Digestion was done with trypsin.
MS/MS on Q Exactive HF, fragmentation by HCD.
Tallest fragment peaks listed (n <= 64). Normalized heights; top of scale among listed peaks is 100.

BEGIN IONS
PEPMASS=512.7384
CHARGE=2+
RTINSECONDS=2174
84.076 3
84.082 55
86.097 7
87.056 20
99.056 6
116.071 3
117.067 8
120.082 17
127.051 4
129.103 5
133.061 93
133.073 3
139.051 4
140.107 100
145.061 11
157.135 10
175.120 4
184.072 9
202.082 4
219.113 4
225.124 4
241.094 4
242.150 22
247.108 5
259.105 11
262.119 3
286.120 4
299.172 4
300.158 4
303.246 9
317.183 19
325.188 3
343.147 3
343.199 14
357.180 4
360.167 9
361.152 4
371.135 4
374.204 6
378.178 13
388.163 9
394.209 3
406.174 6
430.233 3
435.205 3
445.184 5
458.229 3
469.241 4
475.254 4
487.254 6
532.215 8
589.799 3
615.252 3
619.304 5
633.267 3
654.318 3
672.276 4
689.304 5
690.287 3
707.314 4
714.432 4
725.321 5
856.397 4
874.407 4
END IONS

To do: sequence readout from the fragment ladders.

Precursor record: m/z 512.7384 | charge 2+ | neutral mass 1023.462 Da.

The y-ion series, read from the C-terminus, with a start of 19.018 (water plus a proton):
y1 133.061: +114.043 = N
y? 317.183: +184.122 = a gap that fits A + L/I (order open)
y? 374.204: +57.021 = G
y? 475.254: +101.050 = T
y? 619.304: +144.050 = a gap that fits G + S (order open)
Subtracting the last y ion from MH+: 405.17 = an unread stretch

b series, N-terminal residue first, counted from a proton (1.007):
b2 145.061: +144.054 = a gap that fits G + S (order open)
b3 202.082: +57.021 = G
b4 259.105: +57.023 = G
b5 406.174: +147.069 = F

From these steps alone: [gap 144.054]GGF[gap 144.050]TG[gap 184.122]N.

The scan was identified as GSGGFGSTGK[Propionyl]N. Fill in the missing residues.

- GS: calculated 144.053, observed 144.054
- GS: calculated 144.053, observed 144.050
- K[Propionyl]: calculated 184.121, observed 184.122
The whole peptide comes to 1023.462 Da, against 1023.462 measured.

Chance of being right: 90%
Ion assignments: 133.061 [y1], 87.056 [imm N], 317.183 [y2], 120.082 [imm F], 343.199 [int. TGK[Propionyl]], 378.178 [a5], 145.061 [b2], 259.105 [b4], 388.163 [b5-H2O], 184.072 [b3-H2O], 117.067 [a2], 532.215 [b7-H2O], 374.204 [y3], 406.174 [b5], 445.184 [b6-H2O], 619.304 [y6], 241.094 [b4-H2O], 475.254 [y4], 357.180 [y3-NH3], 300.158 [y2-NH3], 299.172 [y2-H2O], 127.051 [b2-H2O], 202.082 [b3], 874.407 [b10-H2O], 430.233 [int. STGK[Propionyl]], 262.119 [int. GGF], 633.267 [b8-H2O], 690.287 [b9-H2O], 458.229 [y4-NH3], 325.188 [int. TGK[Propionyl]-H2O]